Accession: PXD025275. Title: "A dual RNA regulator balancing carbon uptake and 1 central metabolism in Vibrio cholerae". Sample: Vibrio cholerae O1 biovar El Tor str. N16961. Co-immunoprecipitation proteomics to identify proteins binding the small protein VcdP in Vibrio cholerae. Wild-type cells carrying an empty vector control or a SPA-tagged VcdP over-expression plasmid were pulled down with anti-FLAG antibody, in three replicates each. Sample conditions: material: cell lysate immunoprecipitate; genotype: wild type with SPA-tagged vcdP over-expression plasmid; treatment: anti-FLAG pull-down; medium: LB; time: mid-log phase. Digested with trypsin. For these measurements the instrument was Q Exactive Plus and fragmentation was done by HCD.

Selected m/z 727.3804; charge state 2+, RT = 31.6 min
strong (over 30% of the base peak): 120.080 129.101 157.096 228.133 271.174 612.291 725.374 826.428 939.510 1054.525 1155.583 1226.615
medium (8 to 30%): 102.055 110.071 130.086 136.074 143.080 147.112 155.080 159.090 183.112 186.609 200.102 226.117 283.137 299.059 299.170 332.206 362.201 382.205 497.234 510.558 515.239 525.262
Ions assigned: 147.11 [y1+ +K] | 362.20 [y3+ +TN] | 525.26 [y4+ +Y] | 612.29 [y5+ +S] | 725.37 [y6+ +L] | 826.43 [y7+ +T] | 939.51 [y8+ +L] | 1054.53 [y9+ +D] | 1155.58 [y10+ +T] | 1226.62 [y11+ +A] | 157.10 [b2+ +VG] | 228.13 [b3+ +A] | 299.17 [b4+ +A] | 515.24 [b6+ +TD] | 130.09 [y1-NH3+] | 382.21 [b5-H2O+] | 497.23 [b6-H2O+] | 129.10 [a2+] | 271.17 [a4+] | 143.08 [int AA] | 200.10 [int GAA] | 136.07 [imm. Y]
Ranked matches:
1. VGAATDLTLSYTNK (99%)
PTMs: none | Chemical formula: C63H104N16O23 | Calculated mass: 1452.7460 Da | Error: +0.2 ppm | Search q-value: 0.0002 | Taxon: Vibrio cholerae